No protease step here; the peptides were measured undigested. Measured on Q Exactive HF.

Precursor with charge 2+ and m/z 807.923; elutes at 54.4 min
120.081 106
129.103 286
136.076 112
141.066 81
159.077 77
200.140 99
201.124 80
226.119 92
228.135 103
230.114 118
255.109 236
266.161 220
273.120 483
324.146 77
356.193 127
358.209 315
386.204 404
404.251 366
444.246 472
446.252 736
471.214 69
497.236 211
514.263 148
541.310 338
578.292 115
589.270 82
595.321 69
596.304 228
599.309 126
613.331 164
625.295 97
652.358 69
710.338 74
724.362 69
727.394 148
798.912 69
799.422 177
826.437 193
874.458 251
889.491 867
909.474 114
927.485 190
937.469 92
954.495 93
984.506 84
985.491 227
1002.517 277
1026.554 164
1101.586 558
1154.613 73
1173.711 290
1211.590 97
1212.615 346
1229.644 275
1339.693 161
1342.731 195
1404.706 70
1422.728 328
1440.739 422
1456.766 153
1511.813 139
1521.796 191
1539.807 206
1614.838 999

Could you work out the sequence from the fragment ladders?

For precursor m/z 807.923 and charge 2+: neutral mass 1613.831 Da.

The y ions, taken from the C-terminus, build up from water plus a proton (19.018):
y(n) 404.251: +385.233 = an unresolved gap
y(n) 541.310: +137.059 = H
y(n) 727.394: +186.084 = W
y(n) 874.458: +147.064 = F
y(n) 1002.517: +128.059 = Q
y(n) 1101.586: +99.069 = V
y(n) 1229.644: +128.058 = Q
y(n) 1342.731: +113.087 = L/I
y(n) 1456.766: +114.035 = N
From the last y ion to the intact peptide (MH+): 158.07 = a gap (could be A + S, or G + T, in either order)

b series (read from the N-terminus; start 1.007, a proton):
b2 159.077: +158.070 = a gap (could be A + S, or G + T, in either order)
b3 273.120: +114.043 = N
b4 386.204: +113.084 = L/I
b5 514.263: +128.059 = Q
b6 613.331: +99.068 = V
b(n) 1211.590: +598.259 = an unresolved gap
b(n) 1339.693: +128.103 = K
b(n) 1440.739: +101.046 = T
b(n) 1539.807: +99.068 = V
Between the last b ion and the whole peptide (MH+ - H2O): 57.02 = G

That gives [158.070]NLQVQFWHKTVG; these steps do not settle the rest. L is written for L/I.

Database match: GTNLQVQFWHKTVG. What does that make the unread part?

Gap 158.070 -> GT (158.069)
The peptide's calculated mass is 1613.831 Da.

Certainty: very high, 99%
Fragment annotation: 120.081 [imm(F)], 141.066 [b2-H2O], 159.077 [b2], 200.140 [internal-NL-CO], 201.124 [internal-TV], 228.135 [internal-NL], 255.109 [b3-H2O], 266.161 [internal-HK], 273.120 [b3], 324.146 [internal-WH], 356.193 [internal-NLQ], 358.209 [a4], 386.204 [b4], 404.251 [y4], 471.214 [internal-FWH], 497.236 [b5-NH3], 514.263 [b5], 541.310 [y5], 595.321 [b6-H2O], 596.304 [b6-NH3], 599.309 [internal-FWHK], 613.331 [b6], 724.362 [b7-NH3], 727.394 [y6], 798.912 [p-H2O++], 874.458 [y7], 984.506 [y8-H2O], 985.491 [y8-NH3], 1002.517 [y8], 1101.586 [y9], 1211.590 [b10], 1212.615 [y10-NH3], 1229.644 [y10], 1339.693 [b11], 1342.731 [y11], 1422.728 [b12-H2O], 1440.739 [b12], 1456.766 [y12], 1511.813 [a13], 1521.796 [b13-H2O], 1539.807 [b13], 1614.838 [p]